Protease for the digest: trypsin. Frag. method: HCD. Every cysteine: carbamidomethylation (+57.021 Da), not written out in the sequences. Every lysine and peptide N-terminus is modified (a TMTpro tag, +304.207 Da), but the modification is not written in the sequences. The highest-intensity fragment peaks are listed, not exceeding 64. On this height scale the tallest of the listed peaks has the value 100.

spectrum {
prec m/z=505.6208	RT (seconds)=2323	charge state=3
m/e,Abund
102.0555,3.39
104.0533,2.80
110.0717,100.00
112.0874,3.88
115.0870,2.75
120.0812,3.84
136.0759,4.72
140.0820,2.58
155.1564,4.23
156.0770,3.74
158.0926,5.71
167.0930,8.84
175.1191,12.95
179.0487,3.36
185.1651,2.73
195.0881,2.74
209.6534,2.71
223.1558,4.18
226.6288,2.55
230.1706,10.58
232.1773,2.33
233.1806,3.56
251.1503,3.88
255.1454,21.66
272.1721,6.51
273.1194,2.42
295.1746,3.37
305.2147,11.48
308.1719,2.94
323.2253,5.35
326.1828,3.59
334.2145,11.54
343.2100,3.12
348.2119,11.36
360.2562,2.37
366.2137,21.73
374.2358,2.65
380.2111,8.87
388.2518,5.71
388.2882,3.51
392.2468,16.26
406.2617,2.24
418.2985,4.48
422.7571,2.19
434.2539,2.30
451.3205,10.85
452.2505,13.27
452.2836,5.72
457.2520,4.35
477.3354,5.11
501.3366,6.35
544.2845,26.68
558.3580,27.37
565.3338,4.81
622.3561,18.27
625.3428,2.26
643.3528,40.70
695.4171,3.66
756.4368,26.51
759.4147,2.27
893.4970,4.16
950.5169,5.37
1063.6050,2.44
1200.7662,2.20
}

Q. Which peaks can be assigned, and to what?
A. 175.12 [y1], 272.17 [y2], 343.21 [y3], 457.25 [y4], 544.28 [y5], 643.35 [y6], 756.44 [y7], 893.50 [y8], 950.52 [y9], 1063.61 [y10], 452.25 [b1], 565.33 [b2], 622.36 [b3], 759.41 [b4], 380.21 [b4++], 158.09 [y1-NH3], 255.15 [y2-NH3], 326.18 [y3-NH3], 625.34 [y6-H2O], 501.34 [b2-CH4SO], 558.36 [b3-CH4SO], 695.42 [b4-CH4SO], 167.09 [int(GH-CO)], 195.09 [int(GH)], 223.16 [int(HL-CO)], 251.15 [int(HL)], 273.12 [int(SNA)], 308.17 [int(LGH)], 104.05 [Imm-M], 110.07 [Imm-H], 112.09 [Imm-R-NH3], 305.21 [intact tag]

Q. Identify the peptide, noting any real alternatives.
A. M[Oxidation]LGHLVSNAPR
Conf.: firm

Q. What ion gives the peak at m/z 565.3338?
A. It is b2 at m/z 565.3338: the first 2 residues (ML), charge 1+.

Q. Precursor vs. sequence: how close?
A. The calculated m/z equals 505.6193; accordingly, the error equals +3.0 ppm.

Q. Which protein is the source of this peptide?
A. Serine/threonine-protein kinase mTOR (MTOR, P42345, Homo sapiens), residues 756 to 766.

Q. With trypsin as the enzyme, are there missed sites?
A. It has none.